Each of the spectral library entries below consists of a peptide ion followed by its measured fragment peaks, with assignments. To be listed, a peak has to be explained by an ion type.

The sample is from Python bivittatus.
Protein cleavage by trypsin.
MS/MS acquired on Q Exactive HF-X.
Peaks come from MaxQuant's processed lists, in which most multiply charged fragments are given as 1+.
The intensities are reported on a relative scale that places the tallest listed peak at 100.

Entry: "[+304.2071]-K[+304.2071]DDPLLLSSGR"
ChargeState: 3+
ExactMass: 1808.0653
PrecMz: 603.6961
masses: [112.087, 158.093, 175.119, 183.149, 211.144, 215.114, 302.146, 305.215, 319.172, 324.228, 389.178, 406.205, 437.312, 502.262, 519.289, 632.373, 737.516, 745.457, 842.510, 852.544, 957.537, 967.571, 1064.625, 1072.563, 1290.792, 1809.073]
heights: [2, 3, 6, 2, 3, 2, 2, 3, 1, 5, 2, 4, 1, 1, 5, 4, 1, 1, 100, 5, 10, 32, 3, 3, 5, 23]
label: ["Imm-R-NH3", "y1-NH3", "y1", "int PL-CO", "int PL", "y2-NH3", "y3-NH3", "cleaved tag", "y3", "int PLL", "y4-NH3", "y4", "int PLLL", "y5-NH3", "y5", "y6", "b1", "y7", "y8", "b2", "y9", "b3", "b4", "y10", "b6", "parent"]
Certainty: 99%

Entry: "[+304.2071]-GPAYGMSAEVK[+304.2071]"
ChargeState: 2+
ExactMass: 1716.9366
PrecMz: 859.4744
masses: [136.076, 169.097, 183.077, 201.087, 305.214, 334.241, 362.236, 451.320, 502.331, 530.326, 550.389, 661.421, 665.394, 679.431, 693.389, 750.409, 750.467, 837.501, 853.456, 881.451, 968.481, 968.542, 1021.509, 1025.563, 1039.520, 1140.562, 1168.562, 1188.626, 1267.631, 1356.716, 1717.943]
heights: [6, 6, 5, 6, 43, 7, 65, 91, 23, 44, 37, 6, 25, 21, 36, 32, 17, 27, 10, 26, 21, 7, 5, 32, 18, 5, 45, 15, 24, 18, 100]
label: ["Imm-Y", "int PA", "int AE-H2O", "int AE", "cleaved tag", "a1", "b1", "y1", "a3", "b3", "y2", "y3-H2O", "a4", "y3", "b4", "b5", "y4", "y5", "a6", "b6", "b7", "y6", "b8-H2O", "y7", "b8", "a9", "b9", "y8", "b10", "y10", "parent"]
Certainty: 99%

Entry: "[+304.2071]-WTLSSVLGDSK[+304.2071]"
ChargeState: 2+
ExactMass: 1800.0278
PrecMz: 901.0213
masses: [305.215, 451.321, 463.300, 491.294, 538.353, 592.342, 653.383, 677.433, 687.416, 705.426, 710.401, 792.458, 823.485, 851.494, 861.480, 879.491, 922.558, 950.563, 960.549, 978.558, 1009.586, 1091.644, 1096.620, 1209.701, 1263.692, 1310.751, 1801.035]
heights: [21, 27, 10, 23, 34, 19, 4, 2, 3, 14, 22, 9, 18, 2, 8, 11, 5, 3, 12, 15, 10, 17, 13, 8, 16, 12, 100]
label: ["cleaved tag", "y1", "a1", "b1", "y2", "b2", "y3", "a3", "b3-H2O", "b3", "y4", "b4", "y5", "a5", "b5-H2O", "b5", "y6", "a6", "b6-H2O", "b6", "y7", "b7", "y8", "y9", "b9", "y10", "parent"]
Certainty: 99%

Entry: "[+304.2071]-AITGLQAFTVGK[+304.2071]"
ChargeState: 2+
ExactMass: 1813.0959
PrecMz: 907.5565
masses: [305.214, 348.257, 376.252, 451.319, 461.341, 489.336, 508.342, 590.383, 607.410, 647.405, 708.458, 732.493, 760.490, 855.526, 860.553, 888.548, 926.563, 931.594, 959.585, 1054.623, 1106.653, 1189.691, 1207.702, 1224.728, 1307.772]
heights: [35, 18, 77, 33, 9, 54, 100, 34, 33, 20, 37, 16, 24, 32, 6, 46, 13, 15, 17, 17, 30, 10, 23, 12, 10]
label: ["cleaved tag", "a1", "b1", "y1", "a2", "b2", "y2", "b3", "y3", "b4", "y4", "a5", "b5", "y5", "a6", "b6", "y6", "a7", "b7", "y7", "b8", "b9-H2O", "b9", "y9", "y10-H2O"]
Certainty: 99%

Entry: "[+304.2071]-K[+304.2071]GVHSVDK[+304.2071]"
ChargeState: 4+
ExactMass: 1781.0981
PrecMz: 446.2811
masses: [110.072, 159.113, 187.108, 207.088, 225.098, 305.214, 369.262, 406.262, 451.320, 566.347, 665.414, 752.448, 794.537, 865.611, 893.606, 1002.669, 1030.665, 1089.702, 1099.686, 1117.696, 1331.791]
heights: [80, 15, 3, 2, 3, 21, 2, 9, 30, 42, 10, 11, 22, 40, 100, 17, 31, 7, 21, 11, 3]
label: ["Imm-H", "int SV-CO", "int SV", "int HS-H2O", "int HS", "cleaved tag", "b1^2", "b6^3", "y1", "y2", "y3", "y4", "b2", "a3", "b3", "a4", "b4", "a5", "b5-H2O", "b5", "b7"]
Certainty: 99%

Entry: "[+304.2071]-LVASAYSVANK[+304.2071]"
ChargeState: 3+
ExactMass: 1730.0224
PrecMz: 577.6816
masses: [136.076, 141.066, 143.118, 159.076, 159.113, 171.113, 187.108, 223.108, 233.092, 251.103, 305.214, 390.304, 418.299, 451.320, 517.367, 548.336, 565.363, 588.404, 619.373, 636.400, 657.425, 675.436, 718.481, 728.463, 735.468, 746.473, 822.500, 881.542, 909.537, 978.558, 996.569]
heights: [100, 5, 3, 3, 12, 3, 9, 3, 16, 6, 20, 5, 27, 45, 34, 8, 60, 39, 12, 67, 73, 59, 6, 50, 9, 88, 8, 4, 12, 56, 18]
label: ["Imm-Y", "int AS-H2O", "int VA-CO", "int AS", "int SV-CO", "int VA", "int SV", "int YS-CO", "int YS-H2O", "int YS", "cleaved tag", "a1", "b1", "y1", "b2", "y2-NH3", "y2", "b3", "y3-NH3", "y3", "b4-H2O", "b4", "a5", "b5-H2O", "y4", "b5", "y5", "a6", "b6", "b7-H2O", "b7"]
Certainty: 99%